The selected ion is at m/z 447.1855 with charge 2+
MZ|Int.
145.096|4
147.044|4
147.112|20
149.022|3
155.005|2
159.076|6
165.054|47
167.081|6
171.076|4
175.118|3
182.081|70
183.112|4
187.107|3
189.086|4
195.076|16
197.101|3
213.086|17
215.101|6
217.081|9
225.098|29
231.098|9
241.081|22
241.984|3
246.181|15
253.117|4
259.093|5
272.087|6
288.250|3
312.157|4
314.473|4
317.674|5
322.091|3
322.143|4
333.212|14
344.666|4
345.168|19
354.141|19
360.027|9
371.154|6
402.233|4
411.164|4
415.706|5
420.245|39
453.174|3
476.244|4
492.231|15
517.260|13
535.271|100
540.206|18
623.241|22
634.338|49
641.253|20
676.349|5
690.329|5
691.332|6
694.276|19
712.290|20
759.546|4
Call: SHEGETAY
Match probability: 0.99
Alternative assignments: -
Theoretical neutral mass: 892.3563 Da | Cleavages seen: 6 of 7 | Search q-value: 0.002 | Protein match: Serine/arginine-rich splicing factor 1 (SRSF1, Q07955) | Position in protein: 182-189 | Protein's organism: Homo sapiens | Neutral mass: 892.356 Da | Cleavage: one end was not made by the enzyme | Order not shown by the fragments: S1-H2
Ion assignments:
* 182.08 = y1
* 253.12 = y2
* 225.10 = b2
* 354.14 = b3
* 411.16 = b4
* 540.21 = b5
* 641.25 = b6
* 712.29 = b7
* 623.24 = b6-H2O
* 694.28 = b7-H2O
* 197.10 = a2
* 453.17 = internal-HEGE

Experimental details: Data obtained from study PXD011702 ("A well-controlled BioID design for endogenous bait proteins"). Organism of origin: Homo sapiens. Recorded for this sample: strain: HCT116; material: cells; treatment: doxorubicin and biotin; dose: doxorubicin 1 µM; biotin 50 µM; time: 24 h; medium: McCoy's 5A with dialyzed FBS; extract: streptavidin enrichment of biotinylated proteins. The enzyme used for digestion was trypsin. Instrument: Q Exactive. Charge deconvolution was applied to those fragments whose charge was readable.